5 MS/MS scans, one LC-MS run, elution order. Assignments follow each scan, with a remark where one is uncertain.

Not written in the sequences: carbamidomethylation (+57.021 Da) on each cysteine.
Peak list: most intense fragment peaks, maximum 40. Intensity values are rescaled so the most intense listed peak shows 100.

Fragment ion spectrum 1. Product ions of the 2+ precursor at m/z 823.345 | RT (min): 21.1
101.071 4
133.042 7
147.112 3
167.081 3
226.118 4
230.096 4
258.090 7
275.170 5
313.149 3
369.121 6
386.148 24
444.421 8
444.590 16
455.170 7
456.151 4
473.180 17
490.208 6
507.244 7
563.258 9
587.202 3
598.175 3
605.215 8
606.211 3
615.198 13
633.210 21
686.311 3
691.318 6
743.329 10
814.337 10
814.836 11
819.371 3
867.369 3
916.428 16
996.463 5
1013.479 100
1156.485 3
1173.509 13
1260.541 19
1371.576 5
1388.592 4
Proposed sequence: CPQSCPPQQCQQK
Confidence in the match: 0.99
Chemical formula: C64H104N22O23S3; Calculated monoisotopic mass: 1644.6807 Da; Cleavages seen: 11 of 12; From protein: Small proline-rich protein 2F (SPRR2F, Q96RM1); Location: 41-53; Observed mass: 1644.675 Da
Matched peaks: y1 = 147.112, y2 = 275.170, y4 = 563.258, y5 = 691.318, y6 = 819.371, y7 = 916.428, y8 = 1013.479, y8 2+ = 507.244, y9 = 1173.509, y10 = 1260.541, y11 = 1388.592, y12 2+ = 743.329, b2 = 258.090, b3 = 386.148, b4 = 473.180, b5 = 633.210, y9-NH3 = 1156.485, y11-NH3 = 1371.576, b3-NH3 = 369.121, b4-H2O = 455.170, b4-NH3 = 456.151, b5-H2O = 615.198, a1 = 133.042, a2 = 230.096, a5 = 605.215, precursor-H2O 2+ = 814.337, precursor-NH3 2+ = 814.836, PQ internal = 226.118, PQS internal = 313.149, Q immonium = 101.071

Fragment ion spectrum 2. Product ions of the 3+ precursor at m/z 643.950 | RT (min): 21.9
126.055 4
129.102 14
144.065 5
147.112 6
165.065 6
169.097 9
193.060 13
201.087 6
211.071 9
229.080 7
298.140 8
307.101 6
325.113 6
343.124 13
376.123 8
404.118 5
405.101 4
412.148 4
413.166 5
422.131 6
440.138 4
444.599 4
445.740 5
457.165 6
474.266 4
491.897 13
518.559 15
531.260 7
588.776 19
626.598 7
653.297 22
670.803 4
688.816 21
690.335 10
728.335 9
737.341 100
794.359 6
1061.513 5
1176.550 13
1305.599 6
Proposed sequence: [+43.0058]-EGNNPAENGDAKTDQAQK
Confidence in the match: 0.60
Observed mass: 1928.828 Da
Matched peaks: y1 = 147.112, y4 = 474.266, y6 = 690.335, y10 = 1061.513, y10 2+ = 531.260, y1-H2O = 129.102, y14-NH3 2+ = 728.335

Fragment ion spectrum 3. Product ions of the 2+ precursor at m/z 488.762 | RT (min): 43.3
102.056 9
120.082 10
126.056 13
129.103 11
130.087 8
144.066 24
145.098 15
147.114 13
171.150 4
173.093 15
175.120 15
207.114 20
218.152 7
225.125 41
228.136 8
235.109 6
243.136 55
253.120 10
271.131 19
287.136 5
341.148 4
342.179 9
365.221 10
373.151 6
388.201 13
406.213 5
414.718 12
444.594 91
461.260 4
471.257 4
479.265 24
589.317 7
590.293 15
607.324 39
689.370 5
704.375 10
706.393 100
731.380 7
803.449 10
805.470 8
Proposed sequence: [+42.0106]-EVVQNFAK
Confidence in the match: 0.99
Chemical formula: C44H69N11O14; Calculated monoisotopic mass: 975.5025 Da; Cleavages seen: 7 of 7; From protein: Coactosin-like protein (COTL1, Q14019); Location: 103-110; Observed mass: 975.509 Da
Matched peaks: y1 = 147.114, y2 = 218.152, y3 = 365.221, y4 = 479.265, y5 = 607.324, y6 = 706.393, y7 = 805.470, b2 = 271.131, y1-H2O = 129.103, y1-NH3 = 130.087, y5-NH3 = 590.293, y6-NH3 = 689.370, b2-H2O = 253.120, a1 = 144.066, a2 = 243.136, VQ internal = 228.136, VQN internal = 342.179, E immonium = 102.056, F immonium = 120.082

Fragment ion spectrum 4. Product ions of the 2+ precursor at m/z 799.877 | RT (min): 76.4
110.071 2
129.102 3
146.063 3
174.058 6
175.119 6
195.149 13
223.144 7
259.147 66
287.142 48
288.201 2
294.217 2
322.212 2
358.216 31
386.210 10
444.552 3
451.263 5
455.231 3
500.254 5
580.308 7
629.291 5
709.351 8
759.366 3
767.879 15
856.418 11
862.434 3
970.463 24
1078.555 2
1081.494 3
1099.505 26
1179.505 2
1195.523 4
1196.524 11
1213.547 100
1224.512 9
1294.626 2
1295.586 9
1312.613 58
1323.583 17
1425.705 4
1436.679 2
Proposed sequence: [+42.0106]-MLVNENFEEYLR
Confidence in the match: 0.99
Chemical formula: C71H107N17O23S; Calculated monoisotopic mass: 1597.7446 Da; Cleavages seen: 11 of 11; From protein: Retinol-binding protein 1 (RBP1, P09455); Location: 11-22; Observed mass: 1597.739 Da
Matched peaks: y1 = 175.119, y2 = 288.201, y3 = 451.263, y4 = 580.308, y5 = 709.351, y6 = 856.418, y7 = 970.463, y8 = 1099.505, y9 = 1213.547, y10 = 1312.613, y11 = 1425.705, b1 = 174.058, b2 = 287.142, b3 = 386.210, b4 = 500.254, b5 = 629.291, y8-H2O = 1081.494, y9-NH3 = 1196.524, y10-NH3 = 1295.586, a1 = 146.063, a2 = 259.147, a3 = 358.216

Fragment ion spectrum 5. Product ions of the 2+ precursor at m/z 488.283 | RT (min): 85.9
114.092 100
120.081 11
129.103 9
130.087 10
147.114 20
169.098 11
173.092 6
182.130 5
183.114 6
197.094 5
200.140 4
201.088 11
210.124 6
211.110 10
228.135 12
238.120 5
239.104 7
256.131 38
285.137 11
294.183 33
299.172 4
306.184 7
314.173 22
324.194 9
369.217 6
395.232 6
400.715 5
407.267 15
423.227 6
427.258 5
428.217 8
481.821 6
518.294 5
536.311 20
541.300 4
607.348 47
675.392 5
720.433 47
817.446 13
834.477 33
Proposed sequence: [+42.0106]-VNLAELFK
Confidence in the match: 0.99
Chemical formula: C46H74N10O13; Calculated monoisotopic mass: 974.5437 Da; Cleavages seen: 7 of 7; From protein: Peroxiredoxin-5, mitochondrial (PRDX5, P30044); Location: 76-83; Observed mass: 974.551 Da
Matched peaks: y1 = 147.114, y2 = 294.183, y3 = 407.267, y4 = 536.311, y5 = 607.348, y6 = 720.433, y7 = 834.477, b2 = 256.131, b3 = 369.217, y1-H2O = 129.103, y1-NH3 = 130.087, y7-NH3 = 817.446, b2-H2O = 238.120, b2-NH3 = 239.104, b4-NH3 = 423.227, a1 = 114.092, a2 = 228.135, AE-CO internal = 173.092, AE internal = 201.088, NLA internal = 299.172, LAE internal = 314.173, LAEL internal = 427.258, NLAE internal = 428.217, F immonium = 120.081

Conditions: The biological material was derived from Homo sapiens. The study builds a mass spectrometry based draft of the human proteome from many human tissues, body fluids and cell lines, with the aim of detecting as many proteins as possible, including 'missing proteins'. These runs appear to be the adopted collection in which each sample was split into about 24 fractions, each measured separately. Digestion protease: trypsin. These are HCD spectra.